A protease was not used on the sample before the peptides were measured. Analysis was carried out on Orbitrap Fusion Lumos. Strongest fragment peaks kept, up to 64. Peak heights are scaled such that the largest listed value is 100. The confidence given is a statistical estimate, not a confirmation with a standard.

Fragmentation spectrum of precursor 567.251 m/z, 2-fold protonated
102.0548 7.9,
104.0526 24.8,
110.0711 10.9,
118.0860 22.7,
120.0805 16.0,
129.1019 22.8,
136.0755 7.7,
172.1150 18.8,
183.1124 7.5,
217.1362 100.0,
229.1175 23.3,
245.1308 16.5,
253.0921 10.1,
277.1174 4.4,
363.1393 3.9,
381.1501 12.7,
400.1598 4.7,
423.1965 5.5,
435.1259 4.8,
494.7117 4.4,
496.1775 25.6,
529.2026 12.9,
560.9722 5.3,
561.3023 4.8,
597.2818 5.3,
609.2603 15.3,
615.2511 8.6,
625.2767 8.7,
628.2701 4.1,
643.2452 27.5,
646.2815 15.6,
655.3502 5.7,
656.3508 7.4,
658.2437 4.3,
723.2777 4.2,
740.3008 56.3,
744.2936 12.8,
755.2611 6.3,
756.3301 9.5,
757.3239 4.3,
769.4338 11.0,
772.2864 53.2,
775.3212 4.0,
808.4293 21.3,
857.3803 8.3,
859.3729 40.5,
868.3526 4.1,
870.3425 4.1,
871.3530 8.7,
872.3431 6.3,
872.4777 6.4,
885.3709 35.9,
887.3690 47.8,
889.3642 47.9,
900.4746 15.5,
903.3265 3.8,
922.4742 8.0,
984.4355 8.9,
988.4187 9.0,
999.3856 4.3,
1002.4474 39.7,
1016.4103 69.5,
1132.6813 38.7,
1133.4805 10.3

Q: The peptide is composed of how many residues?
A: 9 amino acid residues.

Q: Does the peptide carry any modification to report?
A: None to report.

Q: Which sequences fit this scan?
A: MLNEHDFEV
Estimated confidence: 99%

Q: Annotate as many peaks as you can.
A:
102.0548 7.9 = E immonium,
104.0526 24.8 = M immonium,
110.0711 10.9 = H immonium,
118.0860 22.7 = y1,
120.0805 16.0 = F immonium,
129.1019 22.8 = ?,
136.0755 7.7 = ?,
172.1150 18.8 = ?,
183.1124 7.5 = ?,
217.1362 100.0 = a2,
229.1175 23.3 = y2-H2O,
245.1308 16.5 = b2,
253.0921 10.1 = internal-HD,
277.1174 4.4 = internal-FE,
363.1393 3.9 = internal-NEH-H2O,
381.1501 12.7 = internal-NEH,
400.1598 4.7 = internal-HDF,
423.1965 5.5 = ?,
435.1259 4.8 = ?,
494.7117 4.4 = ?,
496.1775 25.6 = internal-NEHD,
529.2026 12.9 = internal-EHDF,
560.9722 5.3 = ?,
561.3023 4.8 = ?,
597.2818 5.3 = a5,
609.2603 15.3 = ?,
615.2511 8.6 = ?,
625.2767 8.7 = b5,
628.2701 4.1 = y5-H2O,
643.2452 27.5 = ?,
646.2815 15.6 = y5,
655.3502 5.7 = ?,
656.3508 7.4 = ?,
658.2437 4.3 = ?,
723.2777 4.2 = b6-NH3,
740.3008 56.3 = b6,
744.2936 12.8 = ?,
755.2611 6.3 = ?,
756.3301 9.5 = ?,
757.3239 4.3 = ?,
769.4338 11.0 = ?,
772.2864 53.2 = ?,
775.3212 4.0 = y6,
808.4293 21.3 = ?,
857.3803 8.3 = ?,
859.3729 40.5 = a7,
868.3526 4.1 = ?,
870.3425 4.1 = b7-NH3,
871.3530 8.7 = y7-H2O,
872.3431 6.3 = y7-NH3,
872.4777 6.4 = ?,
885.3709 35.9 = ?,
887.3690 47.8 = b7,
889.3642 47.9 = y7,
900.4746 15.5 = ?,
903.3265 3.8 = ?,
922.4742 8.0 = ?,
984.4355 8.9 = y8-H2O,
988.4187 9.0 = a8,
999.3856 4.3 = b8-NH3,
1002.4474 39.7 = y8,
1016.4103 69.5 = b8,
1132.6813 38.7 = ?,
1133.4805 10.3 = ?

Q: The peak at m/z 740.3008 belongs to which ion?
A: That's b6 at m/z 740.3008, in other words the first 6 residues (MLNEHD), charge 1+.